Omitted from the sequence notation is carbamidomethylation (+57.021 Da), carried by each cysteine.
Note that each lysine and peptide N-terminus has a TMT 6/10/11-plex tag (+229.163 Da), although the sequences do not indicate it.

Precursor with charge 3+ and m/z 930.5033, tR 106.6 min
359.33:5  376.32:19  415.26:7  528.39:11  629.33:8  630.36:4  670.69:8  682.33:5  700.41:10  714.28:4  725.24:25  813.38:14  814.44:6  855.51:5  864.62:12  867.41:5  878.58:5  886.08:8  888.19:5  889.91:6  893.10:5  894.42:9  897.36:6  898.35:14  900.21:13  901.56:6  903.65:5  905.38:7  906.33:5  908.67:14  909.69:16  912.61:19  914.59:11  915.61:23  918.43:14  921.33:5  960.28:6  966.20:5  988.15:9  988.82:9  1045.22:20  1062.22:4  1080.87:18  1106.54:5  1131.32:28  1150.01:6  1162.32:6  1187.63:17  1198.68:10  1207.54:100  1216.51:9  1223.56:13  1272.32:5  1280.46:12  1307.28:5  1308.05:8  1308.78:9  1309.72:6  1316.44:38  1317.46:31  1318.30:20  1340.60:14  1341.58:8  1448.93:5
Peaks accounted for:
376.32 y1
1340.60 y10
864.62 y14^2
988.82 y16^2
1045.22 y17^2
1080.87 y18^2
1131.32 y19^2
1187.63 y20^2
1223.56 y21^2
415.26 b2
528.39 b3
629.33 b4
700.41 b5
1448.93 b12
725.24 b12^2
1207.54 b21^2
359.33 y1-17
855.51 y14-18^2
682.33 b5-18
630.36 b4 isotope
1341.58 y10 isotope
Match: NALTALFTSSGRPPSQPNTQDK as its M+1 isotope - very weak, 25%; else NALTALFTSSGRPPSQPN[Deamidated]TQDK - very weak, 15%; else NALTALFTSSGRPPSQ[Deamidated]PNTQDK - very weak, 10%; else NALTALFTSSGRPPSQPNTQ[Deamidated]DK - very weak, 10%
Precursor neutral mass: 2788.488 Da (M+1 peak)

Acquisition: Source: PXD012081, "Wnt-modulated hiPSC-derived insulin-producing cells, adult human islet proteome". The origin of the sample is Homo sapiens. Sample conditions: run type: fraction series; material: hiPSC-derived pancreatic endocrine cells and adult pancreatic islets (mixed in TMT pool); extract: basic pH reversed-phase peptide fraction. For digestion, trypsin was used. Instrument: Orbitrap Fusion; fragmentation: CID. MS2 resolution: low (0.5 m/z tolerance).